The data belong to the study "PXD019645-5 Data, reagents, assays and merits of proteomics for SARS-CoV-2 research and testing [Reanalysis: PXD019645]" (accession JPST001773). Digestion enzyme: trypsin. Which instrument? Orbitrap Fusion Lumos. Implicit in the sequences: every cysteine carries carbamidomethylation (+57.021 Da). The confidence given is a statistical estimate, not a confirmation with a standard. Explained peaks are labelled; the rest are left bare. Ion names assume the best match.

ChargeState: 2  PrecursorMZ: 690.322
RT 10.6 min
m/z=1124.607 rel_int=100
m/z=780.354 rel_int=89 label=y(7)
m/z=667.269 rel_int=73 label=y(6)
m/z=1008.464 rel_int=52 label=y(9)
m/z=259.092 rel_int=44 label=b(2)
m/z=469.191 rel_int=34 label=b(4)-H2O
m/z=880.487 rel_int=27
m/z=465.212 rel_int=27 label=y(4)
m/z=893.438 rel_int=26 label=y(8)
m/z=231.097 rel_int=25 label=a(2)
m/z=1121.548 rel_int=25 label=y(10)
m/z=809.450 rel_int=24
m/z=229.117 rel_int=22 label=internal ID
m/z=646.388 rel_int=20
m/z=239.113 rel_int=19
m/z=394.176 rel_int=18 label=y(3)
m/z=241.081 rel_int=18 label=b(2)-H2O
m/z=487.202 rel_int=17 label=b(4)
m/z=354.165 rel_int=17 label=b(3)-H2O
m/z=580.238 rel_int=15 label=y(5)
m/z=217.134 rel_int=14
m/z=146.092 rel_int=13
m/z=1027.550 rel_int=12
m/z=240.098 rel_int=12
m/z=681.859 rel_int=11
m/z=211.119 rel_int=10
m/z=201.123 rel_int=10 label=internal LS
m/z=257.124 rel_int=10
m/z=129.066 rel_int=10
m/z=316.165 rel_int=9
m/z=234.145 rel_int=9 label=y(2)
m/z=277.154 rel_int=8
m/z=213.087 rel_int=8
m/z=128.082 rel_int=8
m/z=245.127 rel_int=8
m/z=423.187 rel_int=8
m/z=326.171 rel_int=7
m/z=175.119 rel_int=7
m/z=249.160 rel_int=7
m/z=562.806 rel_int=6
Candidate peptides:
  EEIDILSDACSK - 0.99
Theoretical neutral mass: 1378.6286 Da | Intensity explained: 59% | Cleavages seen: 9 of 11 | Order not shown by the fragments: S11-K12